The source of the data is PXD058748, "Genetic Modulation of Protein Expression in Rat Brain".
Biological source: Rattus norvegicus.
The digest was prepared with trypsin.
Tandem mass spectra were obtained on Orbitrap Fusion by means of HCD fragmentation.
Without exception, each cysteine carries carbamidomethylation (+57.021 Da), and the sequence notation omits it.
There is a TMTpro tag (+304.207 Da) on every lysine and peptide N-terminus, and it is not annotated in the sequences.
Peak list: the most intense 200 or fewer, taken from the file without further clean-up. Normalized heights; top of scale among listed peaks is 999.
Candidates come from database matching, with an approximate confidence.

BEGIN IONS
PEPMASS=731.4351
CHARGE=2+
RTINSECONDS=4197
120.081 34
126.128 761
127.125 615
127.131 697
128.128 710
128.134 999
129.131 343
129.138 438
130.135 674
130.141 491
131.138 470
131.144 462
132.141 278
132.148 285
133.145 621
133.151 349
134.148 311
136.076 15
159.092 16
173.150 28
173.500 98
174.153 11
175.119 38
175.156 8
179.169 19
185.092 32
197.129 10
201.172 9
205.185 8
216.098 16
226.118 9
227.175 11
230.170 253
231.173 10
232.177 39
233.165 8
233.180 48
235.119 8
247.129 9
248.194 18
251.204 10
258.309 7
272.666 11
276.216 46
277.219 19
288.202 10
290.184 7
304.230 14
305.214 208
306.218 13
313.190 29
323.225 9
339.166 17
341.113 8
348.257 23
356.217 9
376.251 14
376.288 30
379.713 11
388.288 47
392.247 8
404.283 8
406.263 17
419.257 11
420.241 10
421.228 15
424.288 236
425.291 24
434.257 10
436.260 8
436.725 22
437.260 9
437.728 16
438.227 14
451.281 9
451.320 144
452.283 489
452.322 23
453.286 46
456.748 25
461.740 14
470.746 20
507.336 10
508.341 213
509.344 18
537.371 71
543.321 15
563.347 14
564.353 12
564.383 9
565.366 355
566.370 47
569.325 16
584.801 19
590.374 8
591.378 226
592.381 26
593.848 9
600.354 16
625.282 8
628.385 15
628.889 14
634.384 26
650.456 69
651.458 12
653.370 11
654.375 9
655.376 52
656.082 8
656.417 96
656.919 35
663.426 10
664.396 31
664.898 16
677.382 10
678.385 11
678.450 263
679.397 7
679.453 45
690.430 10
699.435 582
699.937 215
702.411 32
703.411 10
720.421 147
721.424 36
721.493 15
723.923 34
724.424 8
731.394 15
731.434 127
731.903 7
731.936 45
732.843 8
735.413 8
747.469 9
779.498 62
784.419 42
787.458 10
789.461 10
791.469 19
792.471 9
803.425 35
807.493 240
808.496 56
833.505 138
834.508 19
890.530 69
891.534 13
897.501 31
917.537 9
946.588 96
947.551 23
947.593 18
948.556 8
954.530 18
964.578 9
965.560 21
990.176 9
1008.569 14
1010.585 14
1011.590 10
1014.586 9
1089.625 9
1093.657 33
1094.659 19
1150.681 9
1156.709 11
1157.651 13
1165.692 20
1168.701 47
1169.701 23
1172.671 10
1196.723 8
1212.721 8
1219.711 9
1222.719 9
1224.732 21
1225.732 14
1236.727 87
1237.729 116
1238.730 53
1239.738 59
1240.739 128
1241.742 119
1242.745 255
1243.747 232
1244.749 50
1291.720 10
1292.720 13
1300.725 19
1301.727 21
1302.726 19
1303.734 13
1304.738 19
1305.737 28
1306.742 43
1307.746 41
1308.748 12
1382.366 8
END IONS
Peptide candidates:
- FLLEM[+15.9949]GK - 0.99
PTMs: oxidation on M5
Chemical formula: C55[13C]14H114N10[15N]4O17S
Calculated mass: 1460.8558 Da
Precursor mass error: -0.1 ppm
Matched intensity: 79%
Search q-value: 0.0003
Protein match: Synaptic vesicle glycoprotein 2B (Sv2b, Q63564)
Protein's organism: Rattus norvegicus
Observed mass: 1460.856 Da
Assignments: {"451.320": "y1", "508.341": "y2", "655.376": "y3", "784.419": "y4", "897.501": "y5", "1010.585": "y6", "452.283": "b1", "565.366": "b2", "678.450": "b3", "807.493": "b4", "954.530": "b5", "591.378": "y3-CH4SO", "720.421": "y4-CH4SO", "833.505": "y5-CH4SO", "946.588": "y6-CH4SO", "890.530": "b5-CH4SO", "947.551": "b6-CH4SO", "424.288": "a1", "537.371": "a2", "650.456": "a3", "779.498": "a4", "699.435": "precursor-CH4SO++", "731.434": "precursor++", "356.217": "internal-LLE", "120.081": "immonium F", "305.214": "cleaved tag", "126.128": "reporter", "127.125": "reporter", "127.131": "reporter", "128.128": "reporter", "128.134": "reporter", "129.131": "reporter", "129.138": "reporter", "130.135": "reporter", "130.141": "reporter", "131.138": "reporter", "131.144": "reporter", "132.141": "reporter", "132.148": "reporter", "133.145": "reporter", "133.151": "reporter", "134.148": "reporter", "306.218": "cleaved tag M+1", "425.291": "a1 M+1", "452.322": "y1 M+1", "453.286": "b1 M+1", "509.344": "y2 M+1", "566.370": "b2 M+1", "592.381": "y3-CH4SO M+1", "651.458": "a3 M+1", "679.453": "b3 M+1", "699.937": "precursor-CH4SO++ M+1", "721.424": "y4-CH4SO M+1", "731.936": "precursor++ M+1", "808.496": "b4 M+1", "834.508": "y5-CH4SO M+1", "891.534": "b5-CH4SO M+1", "947.593": "y6-CH4SO M+1", "948.556": "b6-CH4SO M+1", "1011.590": "y6 M+1"}